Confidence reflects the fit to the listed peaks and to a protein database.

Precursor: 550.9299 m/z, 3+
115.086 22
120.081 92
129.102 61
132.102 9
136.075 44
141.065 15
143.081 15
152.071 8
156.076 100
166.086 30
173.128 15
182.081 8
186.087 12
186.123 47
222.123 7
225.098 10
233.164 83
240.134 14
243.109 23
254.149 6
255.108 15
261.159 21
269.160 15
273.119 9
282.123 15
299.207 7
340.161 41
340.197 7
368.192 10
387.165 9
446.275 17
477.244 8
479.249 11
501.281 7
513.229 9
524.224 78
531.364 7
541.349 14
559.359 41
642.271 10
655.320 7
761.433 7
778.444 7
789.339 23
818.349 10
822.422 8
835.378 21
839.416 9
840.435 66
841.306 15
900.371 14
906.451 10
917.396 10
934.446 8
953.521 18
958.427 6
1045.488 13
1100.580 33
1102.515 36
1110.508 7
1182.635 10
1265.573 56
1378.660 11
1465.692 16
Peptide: GGASIYGKQFEDELH - 99%
Share of listed intensity explained: 36%; Protein match: Peptidyl-prolyl cis-trans isomerase-like 1 (PPIL1, Q9Y3C6); Location: 73-87; Observed mass: 1649.768 Da; Residues the ladder does not order: G1-A3, D12-E13
Assigned peaks: 120.081: immonium F | 136.075: immonium Y | 156.076: y1 | 186.087: b3 | 255.108: b4-H2O | 269.160: y2 | 273.119: b4 | 368.192: b5-H2O | 477.244: int(YGKQ) | 513.229: y4 | 642.271: y5 | 789.339: y6 | 900.371: y7-NH3 | 917.396: y7 | 1045.488: y8 | 1102.515: y9 | 1265.573: y10 | 1378.660: y11 | 1465.692: y12

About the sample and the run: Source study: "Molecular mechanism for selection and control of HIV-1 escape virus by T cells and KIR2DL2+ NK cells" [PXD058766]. The study covers Homo sapiens and Human immunodeficiency virus 1. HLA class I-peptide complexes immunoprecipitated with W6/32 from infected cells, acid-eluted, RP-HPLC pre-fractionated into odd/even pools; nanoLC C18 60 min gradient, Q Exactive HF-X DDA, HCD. Conditions of this sample: strain: CD4.221-C*12:02; material: B lymphoblastoid cells; treatment: HIV-1 NL4-3 infection; genotype: virus wild type; time: 3 days post infection; extract: HLA class I peptides (W6/32 immunoprecipitation); fraction: odd fraction pool. Prep note: protease digestion skipped.